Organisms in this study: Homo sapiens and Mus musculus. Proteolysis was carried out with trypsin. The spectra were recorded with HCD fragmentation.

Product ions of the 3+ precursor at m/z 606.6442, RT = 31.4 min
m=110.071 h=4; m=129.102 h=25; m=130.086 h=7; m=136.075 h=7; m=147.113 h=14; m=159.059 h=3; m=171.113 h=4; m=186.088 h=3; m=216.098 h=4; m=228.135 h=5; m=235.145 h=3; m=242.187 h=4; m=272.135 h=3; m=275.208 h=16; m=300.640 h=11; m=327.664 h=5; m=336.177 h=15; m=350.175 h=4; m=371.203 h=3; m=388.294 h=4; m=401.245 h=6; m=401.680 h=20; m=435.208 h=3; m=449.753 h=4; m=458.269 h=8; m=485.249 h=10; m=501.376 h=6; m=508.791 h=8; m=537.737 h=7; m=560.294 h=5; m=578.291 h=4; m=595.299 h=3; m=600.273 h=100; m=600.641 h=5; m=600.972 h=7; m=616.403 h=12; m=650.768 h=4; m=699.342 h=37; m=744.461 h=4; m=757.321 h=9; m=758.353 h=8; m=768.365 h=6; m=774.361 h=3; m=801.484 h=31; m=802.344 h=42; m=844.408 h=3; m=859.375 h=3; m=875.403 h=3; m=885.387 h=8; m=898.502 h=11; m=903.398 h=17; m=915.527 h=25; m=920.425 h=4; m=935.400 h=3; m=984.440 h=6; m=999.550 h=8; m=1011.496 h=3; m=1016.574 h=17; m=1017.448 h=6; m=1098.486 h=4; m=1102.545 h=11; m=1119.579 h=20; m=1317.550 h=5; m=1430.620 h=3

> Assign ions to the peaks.
147.11 is y1 +K, 275.21 is y2 +K, 388.29 is y3 +I, 501.38 is y4 +L, 616.40 is y5 +D, 744.46 is y6 +Q, 801.48 is y7 +G, 401.25 is y7^2, 915.53 is y8 +N, 458.27 is y8^2, 1016.57 is y9 +T, 508.79 is y9^2, 1119.58 is y10 +C, 560.29 is y10^2, 272.14 is b2 +DR, 371.20 is b3 +V, 485.25 is b4 +N, 600.27 is b5 +D, 300.64 is b5^2, 699.34 is b6 +V, 350.18 is b6^2, 802.34 is b7 +C, 401.68 is b7^2, 903.40 is b8 +T, 1017.45 is b9 +N, 537.74 is b10^2 +G, 1317.55 is b12 +QD, 1430.62 is b13 +L, 129.10 is y1-18, 130.09 is y1-17, 898.50 is y8-17, 449.75 is y8-17^2, 999.55 is y9-17, 885.39 is b8-18, 650.77 is b12-17^2, 774.36 is a7, 875.40 is a8, 600.64 is precursor-18^3, 600.97 is precursor-17^3, 186.09 is GQ internal, 216.10 is TN internal, 242.19 is IK internal

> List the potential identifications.
DRVNDVCTNGQDLIKK - very high, 98%

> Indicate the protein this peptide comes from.
Spectrin alpha chain, non-erythrocytic 1 (SPTAN1, Q13813, Homo sapiens), residues 1924 to 1939 (not unique: other genes encoding it, 1).

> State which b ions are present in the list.
b2, b3, b4, b5, b6, b7, b8, b9, b10, b12 and b13.